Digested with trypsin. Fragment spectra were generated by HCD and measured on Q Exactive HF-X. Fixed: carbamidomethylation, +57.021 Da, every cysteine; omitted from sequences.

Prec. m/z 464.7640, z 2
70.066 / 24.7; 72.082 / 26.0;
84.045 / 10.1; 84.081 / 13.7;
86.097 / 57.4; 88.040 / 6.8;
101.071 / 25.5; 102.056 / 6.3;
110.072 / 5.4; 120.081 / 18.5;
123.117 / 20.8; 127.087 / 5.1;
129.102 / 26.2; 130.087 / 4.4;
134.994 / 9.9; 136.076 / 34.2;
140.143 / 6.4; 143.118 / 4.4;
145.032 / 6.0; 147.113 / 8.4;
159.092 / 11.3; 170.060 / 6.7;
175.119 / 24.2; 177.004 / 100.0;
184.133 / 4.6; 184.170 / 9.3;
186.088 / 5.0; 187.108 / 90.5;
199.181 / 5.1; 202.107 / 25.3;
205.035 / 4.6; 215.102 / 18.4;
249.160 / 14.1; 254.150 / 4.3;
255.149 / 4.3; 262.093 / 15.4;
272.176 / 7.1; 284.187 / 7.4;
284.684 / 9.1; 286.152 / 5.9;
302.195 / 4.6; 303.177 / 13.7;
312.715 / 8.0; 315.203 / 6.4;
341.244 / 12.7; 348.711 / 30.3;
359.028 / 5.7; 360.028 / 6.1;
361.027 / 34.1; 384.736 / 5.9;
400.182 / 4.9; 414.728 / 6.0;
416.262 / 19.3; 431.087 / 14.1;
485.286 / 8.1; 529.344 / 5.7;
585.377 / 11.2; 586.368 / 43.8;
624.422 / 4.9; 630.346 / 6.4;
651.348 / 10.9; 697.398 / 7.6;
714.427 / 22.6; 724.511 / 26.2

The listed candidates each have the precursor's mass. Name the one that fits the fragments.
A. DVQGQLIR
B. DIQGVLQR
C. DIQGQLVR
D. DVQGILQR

Option D: DVQGILQR.

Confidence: 99%
What each peak is:
| m/z | ion |
|---|---|
| 175.119 | y1 |
| 303.177 | y2 |
| 416.262 | y3 |
| 529.344 | y4 |
| 586.368 | y5 |
| 714.427 | y6 |
| 215.102 | b2 |
| 400.182 | b4 |
| 286.152 | y2-17 |
| 697.398 | y6-17 |
| 88.040 | a1 |
| 187.108 | a2 |
| 72.082 | imm V |
| 84.045 | imm Q-17 |
| 86.097 | imm L/I |
| 101.071 | imm Q |